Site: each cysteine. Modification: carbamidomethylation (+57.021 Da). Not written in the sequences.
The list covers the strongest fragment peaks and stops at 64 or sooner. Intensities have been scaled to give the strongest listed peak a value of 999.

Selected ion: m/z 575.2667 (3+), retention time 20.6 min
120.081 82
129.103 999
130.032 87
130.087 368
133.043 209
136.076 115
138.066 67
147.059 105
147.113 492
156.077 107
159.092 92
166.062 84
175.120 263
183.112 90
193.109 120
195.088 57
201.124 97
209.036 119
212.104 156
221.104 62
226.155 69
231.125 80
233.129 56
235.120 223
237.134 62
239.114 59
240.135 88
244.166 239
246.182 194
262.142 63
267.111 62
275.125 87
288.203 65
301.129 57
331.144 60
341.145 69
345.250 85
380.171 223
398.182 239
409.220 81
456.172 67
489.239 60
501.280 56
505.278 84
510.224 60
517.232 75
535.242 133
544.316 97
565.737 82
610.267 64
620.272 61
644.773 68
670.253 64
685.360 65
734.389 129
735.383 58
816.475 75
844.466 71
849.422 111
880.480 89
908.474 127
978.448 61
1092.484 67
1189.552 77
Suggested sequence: HPYHPNEDGTACVVK (99%)
Theoretical neutral mass: 1722.7784 Da
Error: -0.1 ppm
Bonds covered: 10 of 14
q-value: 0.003
Measured neutral mass: 1722.778 Da
Residues whose order the peaks leave open: H1-P2, P5-N6, G9-A11
Assignments: y1 +K = 147.113, y2 +V = 246.182, y3 +V = 345.250, y4 +C = 505.278, y7 +GTA = 734.389, y8 +D = 849.422, y9 +E = 978.448, y11 +PN = 1189.552, b2 +HP = 235.120, b3 +Y = 398.182, b4 +H = 535.242, b11²⁺ = 610.267, y1-H2O = 129.103, y1-NH3 = 130.087, b3-H2O = 380.171, b4-H2O = 517.232, b10-H2O²⁺ = 565.737, internal ACV = 331.144, internal PNE = 341.145, internal PNED = 456.172, immonium C(cam) = 133.043, immonium Y = 136.076

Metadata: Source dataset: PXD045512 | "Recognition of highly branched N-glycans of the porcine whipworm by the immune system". Sample origin: Trichuris suis. For digestion, trypsin was used. Instrument | Q Exactive.